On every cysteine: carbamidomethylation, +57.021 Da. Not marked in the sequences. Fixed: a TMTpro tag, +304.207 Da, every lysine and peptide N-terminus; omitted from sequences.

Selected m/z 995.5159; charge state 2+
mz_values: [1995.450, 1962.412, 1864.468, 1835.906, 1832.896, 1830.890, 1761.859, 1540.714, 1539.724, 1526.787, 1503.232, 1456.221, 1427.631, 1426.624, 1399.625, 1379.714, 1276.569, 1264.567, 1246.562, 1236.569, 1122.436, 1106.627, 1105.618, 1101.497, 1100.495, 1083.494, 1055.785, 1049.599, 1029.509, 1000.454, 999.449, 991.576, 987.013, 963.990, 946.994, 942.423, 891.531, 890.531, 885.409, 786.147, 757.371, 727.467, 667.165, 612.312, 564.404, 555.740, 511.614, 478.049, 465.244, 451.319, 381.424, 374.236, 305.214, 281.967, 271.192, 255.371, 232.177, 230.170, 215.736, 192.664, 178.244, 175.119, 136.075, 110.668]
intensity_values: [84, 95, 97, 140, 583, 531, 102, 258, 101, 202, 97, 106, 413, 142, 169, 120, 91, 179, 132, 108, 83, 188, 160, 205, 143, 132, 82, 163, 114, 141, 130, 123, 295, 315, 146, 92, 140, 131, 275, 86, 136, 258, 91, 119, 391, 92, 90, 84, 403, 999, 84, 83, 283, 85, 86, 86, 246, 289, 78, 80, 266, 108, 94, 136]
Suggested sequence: CFGSEGGTYYIK
Confidence in the match: very strong, 99%
Mods: only the fixed ones
Chemical formula: C78[13C]14H138N16[15N]4O26S
Explained intensity: 36%
Bonds covered: 9 of 11
Organism: Homo sapiens
Termini: one end was not made by the enzyme
Order not shown by the fragments: G3-E5
Interpreted peaks: y_1 (451.319), y_2 (564.404), y_3 (727.467), y_4 (890.531), y_5 (991.576), y_7 (1105.618), b_1 (465.244), b_2 (612.312), b_5 (885.409), b_6 (942.423), b_7 (999.449), b_8 (1100.495), b_10 (1426.624), imm. Y (136.075), tag ion (305.214), y_4 isotope (891.531), b_7 isotope (1000.454), y_7 isotope (1106.627)

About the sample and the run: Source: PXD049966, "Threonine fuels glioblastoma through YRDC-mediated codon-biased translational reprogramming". Sampled organism(s): Homo sapiens. Sample conditions: strain: GSC456; material: glioblastoma stem cells; health: glioblastoma; fraction: 04. The digestion used trypsin. The instrument in this experiment was Orbitrap Fusion Lumos; ions were fragmented by HCD.